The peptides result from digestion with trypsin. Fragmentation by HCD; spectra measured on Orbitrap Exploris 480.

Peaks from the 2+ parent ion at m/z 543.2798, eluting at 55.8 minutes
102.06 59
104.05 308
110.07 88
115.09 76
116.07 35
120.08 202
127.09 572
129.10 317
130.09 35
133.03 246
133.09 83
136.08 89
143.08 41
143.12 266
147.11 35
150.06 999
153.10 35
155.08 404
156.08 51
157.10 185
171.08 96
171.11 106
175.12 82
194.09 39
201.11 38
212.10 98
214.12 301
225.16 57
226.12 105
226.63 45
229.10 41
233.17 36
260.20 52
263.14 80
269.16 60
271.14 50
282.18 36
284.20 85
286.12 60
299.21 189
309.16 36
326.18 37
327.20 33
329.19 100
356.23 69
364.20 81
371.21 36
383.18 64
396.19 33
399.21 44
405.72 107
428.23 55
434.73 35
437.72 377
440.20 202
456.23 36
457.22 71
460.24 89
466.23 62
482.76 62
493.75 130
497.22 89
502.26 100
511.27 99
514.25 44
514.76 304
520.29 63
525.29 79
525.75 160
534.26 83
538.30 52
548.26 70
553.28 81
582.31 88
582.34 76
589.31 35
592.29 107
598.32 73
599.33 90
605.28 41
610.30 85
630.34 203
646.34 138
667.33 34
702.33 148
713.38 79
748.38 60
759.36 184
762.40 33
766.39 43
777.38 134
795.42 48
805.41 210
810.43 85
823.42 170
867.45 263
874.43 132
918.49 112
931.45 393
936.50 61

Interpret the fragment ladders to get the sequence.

Neutral mass 1084.545 Da (precursor m/z 543.2798, 2+).

y series, reading in from the C-terminus, initial value water plus a proton (19.018):
y1 150.06: +131.04 = M
y2 263.14: +113.08 = L/I
y ion 548.26: +285.12 = an unresolved gap
y ion 605.28: +57.02 = G
y ion 702.33: +97.05 = P
y ion 759.36: +57.03 = G
From: last y ion; to: whole peptide (MH+); difference: 326.19 = an unresolved gap

Stepping through the b ions from the N-terminus, beginning from a proton (1.007):
b ion 157.10: +156.09 = tentatively R, or G + V, order unknown
b ion 214.12: +57.02 = G
b ion 327.20: +113.08 = L/I
b ion 538.30: +211.10 = tentatively N + P, order unknown
b ion 766.39: +228.09 = tentatively M + P, or N + N, order unknown
b ion 823.42: +57.03 = G
b ion 936.50: +113.08 = L/I
Last b -> MH+ - H2O (whole peptide): 131.04 = M

What the steps support is [156.09]GLGPG[228.09]GLM; they leave the rest open. I and L are not distinguished.

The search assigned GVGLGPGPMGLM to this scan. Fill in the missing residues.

156.09 = GV (calculated 156.090)
228.09 = PM (calculated 228.093)
Peptide mass: 1084.541 Da (calculated).

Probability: 99%
Assignments:
104.05 Imm-M
129.10 a(2)
150.06 y(1)
157.10 b(2)
212.10 internal GPG
214.12 b(3)
263.14 y(2)
286.12 internal GPM
299.21 a(4)
309.16 internal GPGP
327.20 b(4)
383.18 internal PGPM
399.21 internal PMGL
440.20 internal PGPMG
520.29 b(7)-H2O
538.30 b(7)
548.26 y(5)
553.28 internal PGPMGL
605.28 y(6)
702.33 y(7)
748.38 b(9)-H2O
759.36 y(8)
766.39 b(9)
795.42 a(10)
805.41 b(10)-H2O
823.42 b(10)
918.49 b(11)-H2O
936.50 b(11)